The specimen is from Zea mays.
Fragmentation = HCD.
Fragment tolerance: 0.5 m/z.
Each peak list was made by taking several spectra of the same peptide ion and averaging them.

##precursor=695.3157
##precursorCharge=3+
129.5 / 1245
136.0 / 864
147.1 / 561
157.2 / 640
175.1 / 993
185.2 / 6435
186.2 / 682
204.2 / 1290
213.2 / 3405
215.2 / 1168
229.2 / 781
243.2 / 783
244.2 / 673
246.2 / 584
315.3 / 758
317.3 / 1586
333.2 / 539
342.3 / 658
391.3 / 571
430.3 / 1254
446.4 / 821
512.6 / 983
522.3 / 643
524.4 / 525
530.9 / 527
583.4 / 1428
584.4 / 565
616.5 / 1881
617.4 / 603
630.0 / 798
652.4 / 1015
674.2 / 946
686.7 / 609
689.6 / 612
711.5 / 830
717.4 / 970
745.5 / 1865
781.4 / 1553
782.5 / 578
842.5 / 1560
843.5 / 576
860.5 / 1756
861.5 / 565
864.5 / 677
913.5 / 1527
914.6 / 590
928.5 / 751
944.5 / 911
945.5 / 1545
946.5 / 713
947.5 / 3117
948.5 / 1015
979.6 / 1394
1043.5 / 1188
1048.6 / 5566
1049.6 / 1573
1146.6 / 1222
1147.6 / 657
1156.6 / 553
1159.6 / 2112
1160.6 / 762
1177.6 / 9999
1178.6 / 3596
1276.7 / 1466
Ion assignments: y1 147.1, y2 204.2, y3 333.2, y4 446.4, y5 583.4, y6 711.5, y7 842.5, y8 913.5, y10 1156.6, b4 524.4, b6 781.4, b6++ 391.3, b7 928.5, b8 1043.5, b8++ 522.3, y3-H2O 315.3, b5 or y11++ 652.4, prec-H2O+++ 689.6, y5 isotope 584.4, b6 isotope 782.5, y7 isotope 843.5, y8 isotope 914.6
Proposed sequence: YRGM(+15.99)QEFDQAMQHLEGK
Probability correct: 99%
Modifications: oxidation on M4; Cleavages seen: 12 of 16